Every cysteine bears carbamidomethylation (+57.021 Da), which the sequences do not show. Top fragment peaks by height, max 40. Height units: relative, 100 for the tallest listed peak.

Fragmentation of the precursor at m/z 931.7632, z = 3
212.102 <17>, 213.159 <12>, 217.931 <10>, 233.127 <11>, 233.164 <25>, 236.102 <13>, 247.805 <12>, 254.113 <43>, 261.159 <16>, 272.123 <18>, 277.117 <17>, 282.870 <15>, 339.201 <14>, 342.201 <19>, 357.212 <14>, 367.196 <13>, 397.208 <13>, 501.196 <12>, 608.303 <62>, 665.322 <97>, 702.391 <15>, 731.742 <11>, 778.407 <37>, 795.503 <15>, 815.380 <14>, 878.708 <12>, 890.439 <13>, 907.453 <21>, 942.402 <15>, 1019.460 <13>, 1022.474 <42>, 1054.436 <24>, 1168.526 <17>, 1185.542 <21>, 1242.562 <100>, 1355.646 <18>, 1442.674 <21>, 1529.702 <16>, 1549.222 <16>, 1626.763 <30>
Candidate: LFEDDSFEALPSSLGYDELGPNSYK
Assignment confidence: high, 99%
Next best: nothing close
PTMs: none | Elemental formula: C126H181N27O45 | Theoretical neutral mass: 2792.2705 Da | Precursor error: -1.0 ppm | Cleavages seen: 14 of 24 | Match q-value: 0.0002 | From protein: Calpain-2 catalytic subunit (LOC115597147, A0A671YMV5) | Protein positions: 45-69 | Taxon: Sparus aurata | Neutral mass: 2792.268 Da
Peaks accounted for:
  212.10 internal PN
  233.16 a2
  254.11 internal PSS-H2O
  261.16 b2
  272.12 internal PSS
  277.12 internal FE
  397.21 y3
  608.30 y5
  665.32 y6
  778.41 y7
  907.45 y8
  1022.47 y9
  1054.44 b9
  1185.54 y10
  1242.56 y11
  1355.65 y12
  1442.67 y13
  1529.70 y14
  1626.76 y15

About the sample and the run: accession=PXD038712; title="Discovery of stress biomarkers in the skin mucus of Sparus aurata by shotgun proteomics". Sample from Sparus aurata. Sample details: material: skin mucus; treatment: hypoxia. The protease used was trypsin. Mass spectrometer: Q Exactive.